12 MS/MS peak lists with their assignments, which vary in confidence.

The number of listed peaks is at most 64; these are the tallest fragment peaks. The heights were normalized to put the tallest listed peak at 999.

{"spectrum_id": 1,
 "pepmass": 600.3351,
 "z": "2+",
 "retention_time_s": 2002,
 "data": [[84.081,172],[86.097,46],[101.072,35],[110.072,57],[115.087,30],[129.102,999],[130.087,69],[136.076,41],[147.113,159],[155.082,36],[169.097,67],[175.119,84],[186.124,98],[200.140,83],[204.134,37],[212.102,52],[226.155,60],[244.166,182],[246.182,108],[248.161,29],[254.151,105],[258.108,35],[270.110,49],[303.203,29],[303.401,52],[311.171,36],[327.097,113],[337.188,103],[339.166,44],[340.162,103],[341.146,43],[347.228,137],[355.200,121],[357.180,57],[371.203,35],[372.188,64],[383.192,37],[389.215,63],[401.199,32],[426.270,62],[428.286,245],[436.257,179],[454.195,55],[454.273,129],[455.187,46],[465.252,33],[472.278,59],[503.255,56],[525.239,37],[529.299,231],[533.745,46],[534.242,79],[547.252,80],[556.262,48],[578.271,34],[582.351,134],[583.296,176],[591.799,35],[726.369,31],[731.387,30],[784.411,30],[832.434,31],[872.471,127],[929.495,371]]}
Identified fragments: [(147.113, "y1"), (246.182, "y2"), (529.299, "y4"), (731.387, "y6"), (929.495, "y8"), (465.252, "y8++"), (129.102, "y1-H2O"), (130.087, "y1-NH3"), (254.151, "b3-NH3"), (115.087, "a2"), (84.081, "immonium K-NH3")]
Shortlist:
* AAKPTTTPE[+57.0215]VK (weak)
Observed mass: 1198.656 Da

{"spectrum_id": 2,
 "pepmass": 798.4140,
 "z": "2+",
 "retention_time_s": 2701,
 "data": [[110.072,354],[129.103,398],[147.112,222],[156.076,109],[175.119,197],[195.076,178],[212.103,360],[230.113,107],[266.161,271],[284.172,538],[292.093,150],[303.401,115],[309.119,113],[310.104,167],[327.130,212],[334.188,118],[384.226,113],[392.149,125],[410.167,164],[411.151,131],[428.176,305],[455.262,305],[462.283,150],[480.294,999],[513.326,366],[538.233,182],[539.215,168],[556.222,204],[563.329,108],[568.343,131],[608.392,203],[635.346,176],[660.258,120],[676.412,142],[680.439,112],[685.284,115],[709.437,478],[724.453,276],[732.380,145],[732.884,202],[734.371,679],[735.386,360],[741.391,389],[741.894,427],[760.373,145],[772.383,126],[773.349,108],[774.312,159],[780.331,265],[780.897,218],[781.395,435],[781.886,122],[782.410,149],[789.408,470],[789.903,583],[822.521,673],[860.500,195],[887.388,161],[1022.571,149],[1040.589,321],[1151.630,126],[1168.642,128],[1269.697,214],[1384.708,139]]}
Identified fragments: [(147.112, "y1"), (284.172, "y2"), (480.294, "y4"), (608.392, "y5"), (709.437, "y6"), (822.521, "y7"), (1040.589, "y8"), (1168.642, "y9"), (1269.697, "y10"), (635.346, "y10++"), (1384.708, "y11"), (741.391, "y12++"), (212.103, "b2"), (327.130, "b3"), (428.176, "b4"), (774.312, "b6"), (887.388, "b7"), (129.103, "y1-H2O"), (266.161, "y2-H2O"), (462.283, "y4-H2O"), (1022.571, "y8-H2O"), (1151.630, "y9-NH3"), (732.380, "y12-H2O++"), (732.884, "y12-NH3++"), (195.076, "b2-NH3"), (309.119, "b3-H2O"), (310.104, "b3-NH3"), (410.167, "b4-H2O"), (411.151, "b4-NH3"), (538.233, "b5-H2O"), (539.215, "b5-NH3"), (789.408, "p-H2O++"), (789.903, "p-NH3++"), (230.113, "internal-TQ"), (334.188, "internal-PVH"), (660.258, "internal-PDTQW[+31.9898]"), (773.349, "internal-PDTQW[+31.9898]I"), (110.072, "immonium H"), (741.894, "y12++ iso1")]
Shortlist:
* NPDTQW[+31.9898]ITKPVHK (strong)
Chemical formula: C71H110N20O22 | Matched intensity: 67% | Observed mass: 1594.813 Da

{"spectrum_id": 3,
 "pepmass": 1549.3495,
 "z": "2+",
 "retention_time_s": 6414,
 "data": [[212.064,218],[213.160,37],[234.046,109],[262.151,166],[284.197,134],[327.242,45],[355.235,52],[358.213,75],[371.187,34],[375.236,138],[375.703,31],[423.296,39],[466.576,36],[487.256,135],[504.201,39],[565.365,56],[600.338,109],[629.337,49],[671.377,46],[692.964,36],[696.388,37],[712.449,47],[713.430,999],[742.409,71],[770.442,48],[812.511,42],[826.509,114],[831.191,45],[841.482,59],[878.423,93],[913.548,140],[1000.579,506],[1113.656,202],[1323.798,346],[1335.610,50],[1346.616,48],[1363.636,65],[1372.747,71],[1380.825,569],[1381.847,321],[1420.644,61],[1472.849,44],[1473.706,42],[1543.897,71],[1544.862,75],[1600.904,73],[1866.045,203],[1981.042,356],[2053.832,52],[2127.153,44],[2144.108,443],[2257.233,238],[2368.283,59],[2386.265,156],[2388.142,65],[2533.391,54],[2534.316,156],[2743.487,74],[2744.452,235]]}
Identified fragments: [(262.151, "y2"), (375.236, "y3"), (713.430, "y6"), (826.509, "y7"), (913.548, "y8"), (1000.579, "y9"), (1113.656, "y10"), (1323.798, "y12"), (1380.825, "y13"), (1543.897, "y14"), (1600.904, "y15"), (1981.042, "y19"), (2144.108, "y20"), (2386.265, "y22"), (213.160, "b2"), (284.197, "b3"), (355.235, "b4"), (565.365, "b6"), (712.449, "b7"), (841.482, "b8"), (358.213, "y3-NH3"), (327.242, "a4"), (487.256, "internal-PLFE"), (600.338, "internal-PLFEL")]
Shortlist:
* LVAAPLFELYDN[-17.0265]APGYGPIISSLPQLLSR (moderate)
Observed mass: 3096.684 Da

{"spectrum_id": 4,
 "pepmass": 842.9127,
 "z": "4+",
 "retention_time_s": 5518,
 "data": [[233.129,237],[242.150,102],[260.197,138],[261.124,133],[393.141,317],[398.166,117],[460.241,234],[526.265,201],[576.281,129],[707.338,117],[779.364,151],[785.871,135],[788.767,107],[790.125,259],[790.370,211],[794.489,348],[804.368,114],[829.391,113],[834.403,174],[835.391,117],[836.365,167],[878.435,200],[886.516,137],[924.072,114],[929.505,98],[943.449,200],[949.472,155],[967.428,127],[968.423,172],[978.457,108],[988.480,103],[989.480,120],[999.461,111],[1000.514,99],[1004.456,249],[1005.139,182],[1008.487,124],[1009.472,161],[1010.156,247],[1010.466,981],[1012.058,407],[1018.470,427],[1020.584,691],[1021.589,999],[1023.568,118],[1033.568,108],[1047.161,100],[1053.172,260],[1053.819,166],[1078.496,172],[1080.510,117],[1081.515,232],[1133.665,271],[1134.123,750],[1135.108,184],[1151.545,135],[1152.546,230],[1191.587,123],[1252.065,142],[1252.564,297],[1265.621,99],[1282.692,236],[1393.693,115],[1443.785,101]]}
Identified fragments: [(260.197, "y2"), (707.338, "y6"), (836.365, "y7"), (949.472, "y8"), (1078.496, "y9"), (1191.587, "y10"), (1081.515, "y19++"), (1252.065, "y22++"), (999.461, "y18-NH3++"), (1080.510, "b20-H2O++"), (1252.564, "y22++ iso1")]
Shortlist:
* IVKPNGEKPDEFESGISQALLELEMNSDLK with a calcium ion in place of two protons (+37.947 Da) (unlocalised) (weak)
Observed mass: 3367.622 Da

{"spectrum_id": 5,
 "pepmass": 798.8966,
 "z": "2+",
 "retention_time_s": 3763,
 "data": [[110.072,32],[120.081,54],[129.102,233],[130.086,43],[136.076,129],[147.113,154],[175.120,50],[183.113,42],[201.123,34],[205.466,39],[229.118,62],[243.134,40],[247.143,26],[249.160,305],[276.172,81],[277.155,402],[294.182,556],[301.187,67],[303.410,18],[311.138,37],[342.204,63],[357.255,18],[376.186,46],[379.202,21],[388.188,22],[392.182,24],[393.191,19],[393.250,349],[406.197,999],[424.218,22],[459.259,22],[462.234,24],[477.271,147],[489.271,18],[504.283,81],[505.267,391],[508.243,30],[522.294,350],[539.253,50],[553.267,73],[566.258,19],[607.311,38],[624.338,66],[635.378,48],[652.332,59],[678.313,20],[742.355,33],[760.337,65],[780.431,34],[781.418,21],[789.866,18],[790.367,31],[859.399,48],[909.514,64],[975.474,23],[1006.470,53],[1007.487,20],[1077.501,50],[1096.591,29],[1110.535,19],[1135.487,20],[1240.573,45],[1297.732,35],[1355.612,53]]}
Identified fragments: [(175.120, "y1"), (566.258, "y4"), (760.337, "y5"), (859.399, "y6"), (1006.470, "y7"), (1077.501, "y8"), (539.253, "y8++"), (1240.573, "y9"), (1355.612, "y10"), (678.313, "y10++"), (742.355, "y11++"), (790.367, "p-NH3++"), (110.072, "immonium H"), (120.081, "immonium F"), (136.076, "immonium Y")]
Shortlist:
* LKDYAFVH[+57.0215]FEDR (weak)
Observed mass: 1595.779 Da

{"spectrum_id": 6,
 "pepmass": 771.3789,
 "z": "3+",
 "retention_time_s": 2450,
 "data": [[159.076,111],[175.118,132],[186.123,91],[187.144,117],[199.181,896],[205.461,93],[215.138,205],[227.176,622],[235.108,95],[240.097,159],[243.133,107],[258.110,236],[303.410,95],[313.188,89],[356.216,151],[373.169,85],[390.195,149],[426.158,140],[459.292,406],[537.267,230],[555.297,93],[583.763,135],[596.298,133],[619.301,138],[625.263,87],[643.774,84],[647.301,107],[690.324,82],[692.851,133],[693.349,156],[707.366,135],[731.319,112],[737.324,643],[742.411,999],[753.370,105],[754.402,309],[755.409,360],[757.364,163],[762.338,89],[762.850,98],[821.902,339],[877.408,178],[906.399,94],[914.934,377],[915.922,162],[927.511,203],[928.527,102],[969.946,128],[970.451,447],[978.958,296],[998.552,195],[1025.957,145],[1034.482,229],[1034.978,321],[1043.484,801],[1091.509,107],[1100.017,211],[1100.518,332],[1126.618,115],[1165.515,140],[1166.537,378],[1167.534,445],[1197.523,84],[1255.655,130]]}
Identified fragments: [(459.292, "y4"), (742.411, "y7"), (927.511, "y9"), (998.552, "y10"), (1126.618, "y11"), (1255.655, "y12"), (692.851, "y13++"), (757.364, "y14++"), (821.902, "y15++"), (914.934, "y16++"), (978.958, "y17++"), (1043.484, "y18++"), (1100.017, "y19++"), (227.176, "b2"), (356.216, "b3"), (555.297, "y11-NH3++"), (969.946, "y17-H2O++"), (970.451, "y17-NH3++"), (1034.482, "y18-H2O++"), (1034.978, "y18-NH3++"), (1091.509, "y19-NH3++"), (199.181, "a2"), (186.123, "internal-GK"), (215.138, "internal-LE-CO"), (240.097, "internal-EQ-H2O"), (243.133, "internal-LE"), (258.110, "internal-EQ"), (313.188, "internal-PSK"), (596.298, "internal-PGEPSK"), (693.349, "y13++ iso1"), (1100.518, "y19++ iso1")]
Shortlist:
* ILEQE[+57.0215]EEEEQAGKPGEPSKK (moderate)
* ILEQEE[+57.0215]EEEQAGKPGEPSKK (very weak)
* ILEQEEE[+57.0215]EEQAGKPGEPSKK (very weak)
Observed mass: 2311.115 Da

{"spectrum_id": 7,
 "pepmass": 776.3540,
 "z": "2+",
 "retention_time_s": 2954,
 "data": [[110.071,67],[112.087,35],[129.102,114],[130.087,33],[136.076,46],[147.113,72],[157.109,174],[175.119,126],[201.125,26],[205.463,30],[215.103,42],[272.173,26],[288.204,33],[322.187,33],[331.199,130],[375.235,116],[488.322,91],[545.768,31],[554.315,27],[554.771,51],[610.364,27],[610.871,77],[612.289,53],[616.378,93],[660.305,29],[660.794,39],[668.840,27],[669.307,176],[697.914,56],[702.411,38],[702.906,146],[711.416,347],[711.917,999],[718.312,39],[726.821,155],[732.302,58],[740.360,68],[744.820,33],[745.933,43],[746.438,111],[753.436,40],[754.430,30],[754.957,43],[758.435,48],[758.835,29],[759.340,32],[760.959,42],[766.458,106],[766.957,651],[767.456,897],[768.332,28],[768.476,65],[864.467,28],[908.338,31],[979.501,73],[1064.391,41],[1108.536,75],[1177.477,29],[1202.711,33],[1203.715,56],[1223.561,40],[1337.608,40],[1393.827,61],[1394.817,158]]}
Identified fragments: [(175.119, "y1"), (288.204, "y2"), (375.235, "y3"), (488.322, "y4"), (616.378, "y5"), (753.436, "y6"), (979.501, "y8"), (1108.536, "y9"), (554.771, "y9++"), (1223.561, "y10"), (612.289, "y10++"), (1337.608, "y11"), (669.307, "y11++"), (726.821, "y12++"), (215.103, "b2"), (1064.391, "b9"), (1177.477, "b10"), (157.109, "y1-H2O"), (864.467, "y7-H2O"), (545.768, "y9-H2O++"), (660.305, "y11-H2O++"), (660.794, "y11-NH3++"), (718.312, "y12-NH3++"), (110.071, "immonium H"), (112.087, "immonium R-NH3")]
Shortlist:
* VDNDEN[-17.0265]EHQLSLR (moderate)
Observed mass: 1550.693 Da

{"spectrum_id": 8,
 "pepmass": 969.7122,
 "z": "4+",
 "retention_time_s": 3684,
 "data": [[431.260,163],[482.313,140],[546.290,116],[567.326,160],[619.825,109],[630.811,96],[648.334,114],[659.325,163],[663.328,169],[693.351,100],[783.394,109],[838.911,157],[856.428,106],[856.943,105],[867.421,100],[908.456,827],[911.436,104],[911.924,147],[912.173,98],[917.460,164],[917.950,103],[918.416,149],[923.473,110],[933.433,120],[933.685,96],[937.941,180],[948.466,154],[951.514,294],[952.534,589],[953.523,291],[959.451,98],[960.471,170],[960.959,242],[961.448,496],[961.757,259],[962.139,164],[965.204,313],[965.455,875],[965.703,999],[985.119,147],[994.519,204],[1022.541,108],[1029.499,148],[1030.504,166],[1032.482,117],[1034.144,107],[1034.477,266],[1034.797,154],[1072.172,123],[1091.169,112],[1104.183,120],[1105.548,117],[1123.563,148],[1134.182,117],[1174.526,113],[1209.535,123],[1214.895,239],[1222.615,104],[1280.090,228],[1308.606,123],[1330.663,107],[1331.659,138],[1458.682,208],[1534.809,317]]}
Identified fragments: [(663.328, "y6"), (923.473, "y8"), (994.519, "y9"), (1123.563, "y10"), (659.325, "y11++"), (1174.526, "y30+++"), (567.326, "b5"), (783.394, "b7"), (953.523, "b9"), (619.825, "b11++"), (838.911, "b15++"), (1280.090, "b22++"), (918.416, "b23+++"), (961.448, "b24+++"), (985.119, "b25+++"), (1034.144, "b26+++"), (1214.895, "b31+++"), (1105.548, "y10-H2O"), (1034.477, "y17-H2O++"), (965.204, "p-H2O++++"), (965.455, "p-NH3++++"), (965.703, "p-NH3++++ iso1")]
Shortlist:
* VVRPDSELGERPPEDNQSFQYDH[+57.0215]EAFLGKEDSK (very weak)
Observed mass: 3874.820 Da

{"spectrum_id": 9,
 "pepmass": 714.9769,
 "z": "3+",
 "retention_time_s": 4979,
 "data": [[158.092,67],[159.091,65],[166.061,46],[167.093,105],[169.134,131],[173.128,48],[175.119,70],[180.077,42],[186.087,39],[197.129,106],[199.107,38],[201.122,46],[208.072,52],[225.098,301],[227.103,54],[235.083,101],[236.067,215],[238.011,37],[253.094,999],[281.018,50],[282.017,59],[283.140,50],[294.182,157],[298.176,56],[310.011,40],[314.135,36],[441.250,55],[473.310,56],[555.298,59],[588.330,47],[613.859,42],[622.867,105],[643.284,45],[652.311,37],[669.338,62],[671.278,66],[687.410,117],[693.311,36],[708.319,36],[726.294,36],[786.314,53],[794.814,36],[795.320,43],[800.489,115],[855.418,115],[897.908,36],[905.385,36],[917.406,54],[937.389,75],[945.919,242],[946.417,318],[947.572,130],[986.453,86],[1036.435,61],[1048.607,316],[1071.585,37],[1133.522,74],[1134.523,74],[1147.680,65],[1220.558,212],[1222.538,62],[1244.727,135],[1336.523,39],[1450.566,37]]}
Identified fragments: [(294.182, "y2"), (441.250, "y3"), (555.298, "y4"), (669.338, "y5"), (855.418, "y6"), (986.453, "y7"), (1133.522, "y8"), (1220.558, "y9"), (945.919, "y14++"), (253.094, "b2"), (786.314, "b6"), (794.814, "b12++"), (652.311, "y5-NH3"), (235.083, "b2-H2O"), (225.098, "a2"), (671.278, "internal-PE[+57.0215]SYH"), (159.091, "immonium W"), (795.320, "b12++ iso1"), (946.417, "y14++ iso1"), (1134.523, "y8 iso1")]
Shortlist:
* DHPE[+57.0215]SYHSFMWNNFFK (weak)
* DHPESYH[+57.0215]SFMWNNFFK (very weak)
Observed mass: 2141.909 Da

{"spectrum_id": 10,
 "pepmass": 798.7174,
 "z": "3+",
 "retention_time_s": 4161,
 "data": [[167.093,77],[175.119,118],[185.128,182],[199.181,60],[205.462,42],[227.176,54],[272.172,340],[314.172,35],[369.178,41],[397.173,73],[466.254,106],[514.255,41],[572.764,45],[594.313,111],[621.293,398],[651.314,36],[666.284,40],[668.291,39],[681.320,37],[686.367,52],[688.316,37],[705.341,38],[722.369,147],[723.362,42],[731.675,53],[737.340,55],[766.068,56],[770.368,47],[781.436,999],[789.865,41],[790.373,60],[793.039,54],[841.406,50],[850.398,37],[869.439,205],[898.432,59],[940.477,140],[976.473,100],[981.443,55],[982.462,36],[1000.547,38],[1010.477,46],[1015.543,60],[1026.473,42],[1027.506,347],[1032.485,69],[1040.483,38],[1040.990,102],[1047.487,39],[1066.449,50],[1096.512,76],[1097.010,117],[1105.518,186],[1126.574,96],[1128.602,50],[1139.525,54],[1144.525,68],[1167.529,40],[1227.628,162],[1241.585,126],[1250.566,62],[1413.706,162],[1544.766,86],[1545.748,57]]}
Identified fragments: [(175.119, "y1"), (272.172, "y2"), (466.254, "y3"), (594.313, "y4"), (722.369, "y5"), (869.439, "y6"), (940.477, "y7"), (1027.506, "y8"), (514.255, "y8++"), (1126.574, "y9"), (1227.628, "y10"), (1413.706, "y11"), (1544.766, "y12"), (841.406, "y13++"), (898.432, "y14++"), (976.473, "y16++"), (1040.990, "y17++"), (1105.518, "y18++"), (185.128, "b2"), (314.172, "b3"), (850.398, "b8"), (981.443, "b9"), (1167.529, "b10"), (705.341, "y5-NH3"), (1010.477, "y8-NH3"), (1032.485, "y17-NH3++"), (1096.512, "y18-H2O++"), (1097.010, "y18-NH3++"), (1250.566, "b11-H2O"), (1139.525, "a10"), (793.039, "p-NH3+++")]
Shortlist:
* AIEEGVNHMWTVSAFQQH[+57.0215]PR (strong)
Chemical formula: C105H156N32O31S | Matched intensity: 53% | Observed mass: 2393.130 Da

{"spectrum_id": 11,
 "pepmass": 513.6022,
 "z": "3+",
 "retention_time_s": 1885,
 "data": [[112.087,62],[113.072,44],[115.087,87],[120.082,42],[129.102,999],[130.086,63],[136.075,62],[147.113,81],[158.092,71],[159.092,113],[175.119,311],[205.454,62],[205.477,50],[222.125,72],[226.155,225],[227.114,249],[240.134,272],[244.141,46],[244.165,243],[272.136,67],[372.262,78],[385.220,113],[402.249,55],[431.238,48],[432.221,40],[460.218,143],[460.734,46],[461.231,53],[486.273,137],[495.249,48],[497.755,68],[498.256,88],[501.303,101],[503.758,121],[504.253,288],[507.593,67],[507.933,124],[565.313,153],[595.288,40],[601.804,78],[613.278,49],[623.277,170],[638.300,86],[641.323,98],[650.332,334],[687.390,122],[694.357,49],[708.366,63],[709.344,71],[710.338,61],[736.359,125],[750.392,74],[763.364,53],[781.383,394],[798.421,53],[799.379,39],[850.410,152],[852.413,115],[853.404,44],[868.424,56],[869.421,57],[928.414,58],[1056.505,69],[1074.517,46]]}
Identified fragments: [(147.113, "y1"), (244.165, "y2"), (372.262, "y3"), (501.303, "y4"), (687.390, "y5"), (1074.517, "y8"), (601.804, "y9++"), (650.332, "y10++"), (240.134, "b2"), (852.413, "b7"), (129.102, "y1-H2O"), (130.086, "y1-NH3"), (226.155, "y2-H2O"), (798.421, "y6-H2O"), (1056.505, "y8-H2O"), (641.323, "y10-H2O++"), (222.125, "b2-H2O"), (507.593, "p-H2O+++"), (613.278, "internal-PKEEE"), (159.092, "immonium W")]
Shortlist:
* [-18.0106]-EKPKEEEWEKPK (moderate)
Observed mass: 1537.785 Da

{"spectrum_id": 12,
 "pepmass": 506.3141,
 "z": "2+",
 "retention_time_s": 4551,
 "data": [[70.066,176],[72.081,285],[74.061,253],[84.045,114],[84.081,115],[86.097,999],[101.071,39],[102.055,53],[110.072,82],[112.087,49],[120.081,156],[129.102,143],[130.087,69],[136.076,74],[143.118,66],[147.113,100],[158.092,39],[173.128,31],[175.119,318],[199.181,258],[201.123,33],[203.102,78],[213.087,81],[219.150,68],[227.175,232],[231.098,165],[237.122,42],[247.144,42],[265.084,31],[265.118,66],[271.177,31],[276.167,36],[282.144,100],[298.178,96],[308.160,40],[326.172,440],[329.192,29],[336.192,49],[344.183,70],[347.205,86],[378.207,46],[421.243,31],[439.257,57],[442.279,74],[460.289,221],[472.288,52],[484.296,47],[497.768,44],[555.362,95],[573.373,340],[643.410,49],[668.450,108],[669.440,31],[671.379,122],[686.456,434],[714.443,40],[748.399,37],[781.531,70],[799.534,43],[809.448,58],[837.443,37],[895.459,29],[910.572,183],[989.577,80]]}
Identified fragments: [(175.119, "y1"), (276.167, "y2"), (347.205, "y3"), (460.289, "y4"), (573.373, "y5"), (686.456, "y6"), (799.534, "y7"), (910.572, "y8"), (213.087, "b2"), (326.172, "b3"), (439.257, "b4"), (158.092, "y1-NH3"), (329.192, "y3-H2O"), (442.279, "y4-H2O"), (555.362, "y5-H2O"), (668.450, "y6-H2O"), (781.531, "y7-H2O"), (308.160, "b3-H2O"), (421.243, "b4-H2O"), (74.061, "a1"), (298.178, "a3"), (199.181, "internal-II-CO"), (227.175, "internal-II"), (86.097, "immonium L/I"), (112.087, "immonium R-NH3")]
Shortlist:
* TE[-18.0106]IIILATR (very weak)
* T[-18.0106]EIIILATR (very weak)
Observed mass: 1010.614 Da

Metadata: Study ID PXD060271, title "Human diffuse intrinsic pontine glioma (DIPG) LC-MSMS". Origin (species): Homo sapiens. Sample conditions: material: cells; extract: anti-Flag immunoprecipitation. Digest: trypsin. Tandem mass spectra were obtained on Q Exactive HF by means of HCD fragmentation.